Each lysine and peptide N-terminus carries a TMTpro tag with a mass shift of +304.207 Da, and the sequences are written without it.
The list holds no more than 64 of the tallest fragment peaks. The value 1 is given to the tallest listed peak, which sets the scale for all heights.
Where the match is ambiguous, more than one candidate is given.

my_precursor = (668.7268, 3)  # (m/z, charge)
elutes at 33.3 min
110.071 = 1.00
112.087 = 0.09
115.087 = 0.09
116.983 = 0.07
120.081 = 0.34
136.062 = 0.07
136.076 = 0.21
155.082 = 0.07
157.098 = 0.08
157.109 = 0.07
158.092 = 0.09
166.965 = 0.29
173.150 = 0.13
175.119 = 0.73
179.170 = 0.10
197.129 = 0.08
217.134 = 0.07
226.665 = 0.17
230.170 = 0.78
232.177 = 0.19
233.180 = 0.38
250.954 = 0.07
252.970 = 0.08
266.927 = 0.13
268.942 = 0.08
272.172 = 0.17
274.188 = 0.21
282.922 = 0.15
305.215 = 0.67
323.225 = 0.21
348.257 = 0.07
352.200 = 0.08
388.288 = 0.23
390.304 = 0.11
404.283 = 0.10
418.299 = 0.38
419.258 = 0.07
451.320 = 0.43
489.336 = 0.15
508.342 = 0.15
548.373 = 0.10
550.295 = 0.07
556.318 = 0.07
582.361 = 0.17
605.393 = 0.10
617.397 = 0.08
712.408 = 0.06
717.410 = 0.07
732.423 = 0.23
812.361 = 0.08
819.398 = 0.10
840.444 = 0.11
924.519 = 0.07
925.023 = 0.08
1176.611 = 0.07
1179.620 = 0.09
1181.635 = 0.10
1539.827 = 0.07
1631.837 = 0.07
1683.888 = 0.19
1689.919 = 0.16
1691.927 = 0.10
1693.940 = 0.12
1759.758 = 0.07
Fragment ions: y1 +K = 451.320 | y2 +M = 582.361 | y4 +EE = 840.444 | b1 +L = 418.299 | b2 +A = 489.336 | b3 +Q = 617.397 | b4 +D = 732.423 | a1 = 390.304 | whole tag = 305.215
Proposed sequence: LAQDKEEMK (good)
Modified residues: only the fixed ones | Formula: C69[13C]21H153N15[15N]6O26S | Theoretical neutral mass: 2003.1543 Da | Share of listed intensity explained: 21% | Source protein: Golgin subfamily A member 2 (GOLGA2, Q08379) | Position in protein: 871-879 | Organism: Homo sapiens

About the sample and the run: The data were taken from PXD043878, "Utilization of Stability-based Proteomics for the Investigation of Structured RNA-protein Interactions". The sample originates from Homo sapiens. The sample: strain: LNCaP; material: nuclear lysate. Cleavage enzyme: trypsin. Peptides were fragmented with HCD and the spectra were recorded on Orbitrap Exploris 480.